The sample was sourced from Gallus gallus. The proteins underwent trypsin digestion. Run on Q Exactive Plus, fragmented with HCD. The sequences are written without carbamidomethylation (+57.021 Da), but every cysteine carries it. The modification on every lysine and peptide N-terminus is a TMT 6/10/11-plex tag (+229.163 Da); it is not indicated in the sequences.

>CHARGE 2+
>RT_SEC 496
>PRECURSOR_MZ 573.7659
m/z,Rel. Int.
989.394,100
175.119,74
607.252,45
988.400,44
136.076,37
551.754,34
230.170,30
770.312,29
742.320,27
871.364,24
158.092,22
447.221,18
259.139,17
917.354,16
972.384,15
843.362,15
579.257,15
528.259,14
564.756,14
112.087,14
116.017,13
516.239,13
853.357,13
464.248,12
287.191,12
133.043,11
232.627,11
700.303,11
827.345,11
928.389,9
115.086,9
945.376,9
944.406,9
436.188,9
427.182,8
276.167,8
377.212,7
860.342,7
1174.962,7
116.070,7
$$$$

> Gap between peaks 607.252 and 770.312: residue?
The separation is 163.060, consistent with tyrosine (Y) at residue mass 163.063.

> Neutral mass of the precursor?
Mass (neutral) 1145.517 Da, computed as (m/z − 1.00728) × 2.

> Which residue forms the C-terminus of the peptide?
Arginine, i.e. R.

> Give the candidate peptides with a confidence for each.
GCCYTTR (firm, 99%)

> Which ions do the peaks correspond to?
112.087 imm. R-17; 133.043 imm. C(cam); 136.076 imm. Y; 158.092 y(1)-17; 175.119 y(1); 230.170 tag ion; 259.139 y(2)-17; 276.167 y(2); 287.191 b(1); 377.212 y(3); 447.221 b(2); 564.756 prec-18(2+); 579.257 a(3); 607.252 b(3); 700.303 y(5); 742.320 a(4); 770.312 b(4); 843.362 a(5); 853.357 b(5)-18; 860.342 y(6); 871.364 b(5)

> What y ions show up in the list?
y1, y2, y3, y5 and y6.